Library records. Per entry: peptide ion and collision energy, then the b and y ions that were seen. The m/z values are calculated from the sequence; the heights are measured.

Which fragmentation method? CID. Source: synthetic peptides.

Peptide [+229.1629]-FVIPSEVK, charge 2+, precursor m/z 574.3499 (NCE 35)
'246.181' '0.270' y2
'375.224' '0.020' y3
'377.239' '0.070' b1
'462.256' '0.020' y4
'476.307' '0.180' b2
'559.309' '0.240' y5
'589.391' '0.750' b3
'672.393' '0.030' y6
'686.444' '0.010' b4
'771.461' '0.050' y7
'773.476' '0.090' b5
'902.518' '1.000' b6
'1001.587' '0.380' b7

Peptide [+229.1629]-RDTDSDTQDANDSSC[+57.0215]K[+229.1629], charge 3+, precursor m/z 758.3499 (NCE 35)
'251.153' '0.030' b2^2+
'268.657' '0.040' y2^2+
'312.173' '0.010' y3^2+
'359.190' '0.380' b4^2+
'376.276' '0.100' y1
'386.271' '0.020' b1
'402.706' '0.020' b5^2+
'413.202' '0.020' y5^2+
'460.220' '0.840' b6^2+
'470.224' '0.030' y6^2+
'501.298' '0.110' b2
'505.742' '0.030' y7^2+
'510.743' '0.010' b7^2+
'536.306' '0.170' y2
'563.256' '0.020' y8^2+
'574.773' '0.200' b8^2+
'602.346' '0.020' b3
'623.338' '0.250' y3
'627.285' '0.030' y9^2+
'632.286' '1.000' b9^2+
'667.805' '0.300' b10^2+
'677.809' '0.030' y10^2+
'710.370' '0.700' y4
'717.373' '0.130' b4
'724.826' '0.200' b11^2+
'735.322' '0.120' y11^2+
'782.340' '0.650' b12^2+
'804.405' '0.020' b5
'825.397' '0.260' y5
'869.372' '0.110' b14^2+
'886.876' '0.040' y14^2+
'919.432' '0.130' b6
'939.440' '0.210' y6
'949.387' '0.110' b15^2+
'1010.477' '0.470' y7
'1020.480' '0.060' b7
'1125.504' '0.090' y8
'1148.538' '0.040' b8
'1253.563' '0.030' y9
'1263.565' '0.030' b9
'1334.602' '0.010' b10
'1354.611' '0.240' y10
'1556.670' '0.080' y12
'1563.672' '0.020' b12
'1671.697' '0.020' y13
'1772.744' '0.010' y14

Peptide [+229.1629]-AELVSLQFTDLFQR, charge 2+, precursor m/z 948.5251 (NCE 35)
'301.207' '0.120' b1
'303.178' '0.010' y2
'430.250' '0.470' b2
'450.246' '0.060' y3
'463.740' '0.030' y7^2+
'527.769' '0.020' y8^2+
'543.334' '0.510' b3
'563.330' '0.920' y4
'627.828' '0.030' y10^2+
'642.402' '0.680' b4
'677.362' '0.010' y11^2+
'678.357' '0.090' y5
'729.434' '0.260' b5
'733.904' '0.030' y12^2+
'779.405' '0.100' y6
'798.425' '0.020' y13^2+
'842.518' '0.200' b6
'926.473' '0.770' y7
'970.577' '0.350' b7
'1054.532' '0.320' y8
'1117.646' '0.140' b8
'1167.616' '0.260' y9
'1218.693' '0.040' b9
'1254.648' '1.000' y10
'1333.720' '0.950' b10
'1353.716' '0.410' y11
'1446.804' '0.190' b11
'1466.800' '0.300' y12
'1593.873' '0.080' b12
'1595.843' '0.190' y13
'1721.931' '0.120' b13

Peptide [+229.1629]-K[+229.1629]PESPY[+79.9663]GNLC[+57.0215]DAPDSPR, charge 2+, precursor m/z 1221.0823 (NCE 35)
'359.204' '0.200' y3
'474.231' '0.050' y4
'571.283' '0.130' y5
'572.756' '0.040' y10^2+
'587.428' '0.960' b1
'642.321' '1.000' y6
'684.481' '0.030' b2
'722.782' '0.060' y12^2+
'757.348' '0.050' y7
'813.523' '0.370' b3
'814.824' '0.170' y14^2+
'842.912' '0.020' b10^2+
'879.345' '0.020' y15^2+
'900.555' '0.230' b4
'917.378' '0.100' y8
'935.944' '0.060' b12^2+
'984.471' '0.010' b13^2+
'997.608' '0.020' b5
'1030.462' '0.070' y9
'1085.500' '0.090' b15^2+
'1134.026' '0.080' b16^2+
'1144.505' '0.120' y10
'1201.527' '0.020' y11
'1240.638' '0.010' b6
'1297.659' '0.030' b7
'1411.702' '0.040' b8
'1444.556' '0.070' y12
'1524.786' '0.030' b9
'1541.609' '0.120' y13
'1628.641' '0.170' y14
'1684.817' '0.040' b10
'1757.684' '0.200' y15
'1799.844' '0.730' b11
'1854.736' '0.390' y16
'1870.881' '0.060' b12
'1967.934' '0.010' b13

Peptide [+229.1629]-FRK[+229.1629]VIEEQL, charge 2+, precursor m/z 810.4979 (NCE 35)
'377.239' '0.020' b1
'495.337' '0.120' b4^2+
'533.340' '0.030' b2
'551.879' '0.170' b5^2+
'616.400' '0.530' b6^2+
'622.382' '0.020' y8^2+
'631.330' '0.020' y5
'680.921' '1.000' b7^2+
'744.951' '0.710' b8^2+
'890.598' '0.010' b3
'989.666' '0.040' b4
'1087.656' '0.070' y7
'1102.750' '0.050' b5
'1231.793' '0.050' b6
'1243.757' '0.020' y8
'1360.835' '0.050' b7

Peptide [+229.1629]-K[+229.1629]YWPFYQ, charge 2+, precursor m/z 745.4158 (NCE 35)
'310.140' '0.110' y2
'457.208' '0.010' y3
'517.315' '0.100' b4^2+
'554.261' '0.250' y4
'587.428' '0.180' b1
'590.850' '1.000' b5^2+
'672.381' '0.890' b6^2+
'750.491' '0.100' b2
'903.404' '0.010' y6
'936.571' '0.660' b3
'1180.692' '0.160' b5
'1343.755' '0.070' b6

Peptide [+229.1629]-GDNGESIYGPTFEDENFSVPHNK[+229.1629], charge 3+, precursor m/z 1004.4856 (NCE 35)
'314.192' '0.020' y3^2+
'362.719' '0.090' y4^2+
'376.276' '0.060' y1
'402.219' '0.030' b2
'455.769' '0.010' y6^2+
'490.319' '0.140' y2
'516.262' '0.020' b3
'529.303' '0.010' y7^2+
'573.283' '0.020' b4
'586.325' '0.030' y8^2+
'627.378' '0.070' y3
'650.846' '0.050' y9^2+
'702.326' '0.090' b5
'708.359' '0.020' y10^2+
'724.430' '1.000' y4
'772.881' '0.030' y11^2+
'789.358' '0.100' b6
'823.499' '0.070' y5
'846.415' '0.030' y12^2+
'896.939' '0.010' y13^2+
'902.442' '0.300' b7
'910.531' '0.160' y6
'945.465' '0.050' y14^2+
'973.976' '0.100' y15^2+
'1055.508' '0.050' y16^2+
'1057.599' '0.050' y7
'1065.505' '0.440' b8
'1122.526' '0.200' b9
'1155.566' '0.030' y18^2+
'1171.642' '0.040' y8
'1219.579' '0.010' b10
'1248.598' '0.020' y20^2+
'1261.569' '0.040' b21^2+
'1300.685' '0.020' y9
'1305.619' '0.040' y21^2+
'1318.591' '0.050' b22^2+
'1320.627' '0.060' b11
'1415.712' '0.030' y10
'1467.695' '0.050' b12
'1544.754' '0.020' y11
'1596.738' '0.050' b13
'1711.765' '0.050' b14
'1840.807' '0.030' b15

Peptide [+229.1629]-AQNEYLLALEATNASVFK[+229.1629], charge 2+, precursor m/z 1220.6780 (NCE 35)
'376.276' '0.160' y1
'429.266' '0.030' b2
'523.344' '0.420' y2
'543.309' '0.140' b3
'622.413' '0.220' y3
'672.351' '0.390' b4
'709.445' '0.300' y4
'780.482' '0.150' y5
'803.474' '0.030' y13^2+
'835.415' '0.630' b5
'885.006' '0.070' y14^2+
'894.525' '0.340' y6
'948.499' '0.770' b6
'949.527' '0.220' y15^2+
'995.572' '0.490' y7
'1006.549' '0.080' y16^2+
'1061.583' '0.940' b7
'1066.609' '0.610' y8
'1132.620' '1.000' b8
'1195.652' '0.720' y9
'1245.704' '0.430' b9
'1308.736' '0.770' y10
'1374.747' '0.590' b10
'1379.773' '0.720' y11
'1445.784' '0.230' b11
'1492.857' '0.390' y12
'1546.831' '0.170' b12
'1605.941' '0.260' y13
'1660.874' '0.070' b13
'1731.911' '0.250' b14
'1769.005' '0.210' y14
'1818.943' '0.090' b15
'1898.047' '0.130' y15
'1918.012' '0.070' b16

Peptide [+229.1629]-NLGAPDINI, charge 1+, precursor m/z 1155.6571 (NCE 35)
'344.213' '0.060' b1
'457.297' '0.150' b2
'514.319' '0.270' b3
'571.309' '0.070' y5
'585.356' '0.690' b4
'642.346' '0.010' y6
'682.409' '0.020' b5
'699.367' '0.020' y7
'797.435' '1.000' b6
'812.451' '0.040' y8
'910.520' '0.400' b7
'1024.562' '0.360' b8

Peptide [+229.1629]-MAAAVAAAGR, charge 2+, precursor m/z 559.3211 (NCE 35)
'175.119' '0.273' y1
'232.140' '0.061' y2
'272.664' '0.061' y6^2+
'303.178' '0.030' y3
'343.701' '0.091' y8^2+
'361.211' '0.455' b1
'374.215' '0.091' y4
'379.219' '0.030' y9^2+
'432.248' '0.364' b2
'445.252' '0.273' y5
'503.285' '0.394' b3
'544.320' '0.545' y6
'574.322' '0.424' b4
'615.357' '0.273' y7
'673.390' '0.636' b5
'686.394' '0.485' y8
'744.428' '0.545' b6
'757.432' '1.000' y9
'815.465' '0.455' b7
'886.502' '0.303' b8
'943.523' '0.394' b9

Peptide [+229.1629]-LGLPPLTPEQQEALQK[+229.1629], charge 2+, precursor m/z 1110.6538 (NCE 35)
'343.254' '0.050' b1
'376.276' '0.060' y1
'400.276' '0.220' b2
'504.334' '0.040' y2
'513.360' '0.530' b3
'610.413' '0.020' b4
'617.418' '0.070' y3
'650.359' '0.020' y9^2+
'688.456' '0.080' y4
'700.883' '0.020' y10^2+
'805.951' '0.020' y12^2+
'817.498' '0.030' y5
'820.549' '0.120' b6
'854.478' '1.000' y13^2+
'911.020' '0.010' y14^2+
'921.597' '0.190' b7
'945.557' '0.030' y6
'1073.615' '0.080' y7
'1147.692' '0.030' b9
'1275.751' '0.030' b10
'1299.711' '0.450' y9
'1400.758' '0.120' y10
'1403.810' '0.020' b11
'1513.842' '0.020' y11
'1532.852' '0.050' b12
'1603.889' '0.020' b13
'1610.895' '0.060' y12
'1707.948' '0.670' y13
'1716.973' '0.020' b14
'1821.032' '0.010' y14
'1845.032' '0.030' b15
'1878.053' '0.030' y15

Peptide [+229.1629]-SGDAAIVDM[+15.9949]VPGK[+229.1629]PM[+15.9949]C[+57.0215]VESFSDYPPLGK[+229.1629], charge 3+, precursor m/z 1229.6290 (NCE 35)
'433.297' '0.100' y2
'489.251' '0.300' b3
'560.288' '0.050' b4
'631.325' '0.150' b5
'643.434' '0.150' y4
'740.487' '0.700' y5
'744.409' '0.250' b6
'843.477' '0.150' b7
'858.474' '0.400' b13^2+
'903.550' '1.000' y6
'958.504' '0.650' b8
'980.518' '0.050' b15^2+
'986.473' '0.100' y15^2+
'1018.577' '0.100' y7
'1105.540' '0.250' b9
'1110.067' '0.150' b17^2+
'1165.102' '0.100' y16^2+
'1174.589' '0.100' b18^2+
'1193.613' '0.850' y17^2+
'1204.608' '0.450' b10
'1218.105' '0.050' b19^2+
'1242.139' '0.700' y18^2+
'1252.677' '0.100' y9
'1291.674' '0.150' y19^2+
'1301.661' '0.100' b11
'1335.155' '0.050' b21^2+
'1339.710' '0.150' y10
'1358.682' '0.050' b12
'1365.191' '0.600' y20^2+
'1392.668' '0.950' b22^2+
'1422.705' '0.150' y21^2+
'1468.752' '0.100' y11
'1472.239' '0.150' y22^2+
'1474.200' '0.550' b23^2+
'1528.781' '0.100' y23^2+
'1564.300' '0.050' y24^2+
'1567.821' '0.300' y12
'1599.818' '0.400' y25^2+
'1627.795' '0.100' b26^2+
'1657.332' '0.100' y26^2+
'1715.940' '0.150' b13
'1971.939' '0.150' y15

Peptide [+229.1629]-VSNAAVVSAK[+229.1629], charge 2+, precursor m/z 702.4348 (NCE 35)
'329.239' '0.216' b1
'376.276' '0.595' y1
'402.263' '0.027' y6^2+
'416.271' '0.122' b2
'437.782' '0.095' y7^2+
'447.313' '0.203' y2
'494.803' '0.041' y8^2+
'530.314' '0.257' b3
'534.345' '0.608' y3
'538.319' '0.054' y9^2+
'601.351' '0.432' b4
'633.413' '0.676' y4
'672.388' '1.000' b5
'732.482' '0.324' y5
'771.456' '0.567' b6
'803.519' '0.338' y6
'870.525' '0.459' b7
'874.556' '0.243' y7
'957.557' '0.176' b8
'988.599' '0.176' y8
'1028.594' '0.162' b9
'1075.631' '0.487' y9

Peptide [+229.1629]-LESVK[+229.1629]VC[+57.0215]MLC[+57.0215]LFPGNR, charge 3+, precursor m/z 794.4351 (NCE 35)
'343.254' '0.130' b1
'346.183' '0.020' y3
'432.213' '0.010' y7^2+
'443.236' '0.380' y4
'472.297' '0.180' b2
'508.331' '0.330' b5^2+
'557.865' '0.170' b6^2+
'559.329' '0.130' b3
'590.305' '0.210' y5
'637.881' '0.350' b7^2+
'658.397' '0.250' b4
'683.825' '0.060' y11^2+
'703.389' '1.000' y6
'759.943' '0.350' b9^2+
'839.958' '0.770' b10^2+
'862.454' '0.110' y12^2+
'863.419' '0.440' y7
'896.500' '0.740' b11^2+
'911.988' '0.040' y13^2+
'955.504' '0.580' y14^2+
'970.035' '0.710' b12^2+
'976.503' '0.200' y8
'1015.655' '0.050' b5
'1018.561' '0.020' b13^2+
'1020.026' '0.410' y15^2+
'1047.072' '0.030' b14^2+
'1104.093' '0.250' b15^2+
'1107.544' '0.130' y9
'1114.724' '0.520' b6
'1267.574' '0.200' y10
'1274.754' '0.010' b7
'1366.643' '0.090' y11
'1405.795' '0.010' b8
'1518.879' '0.010' b9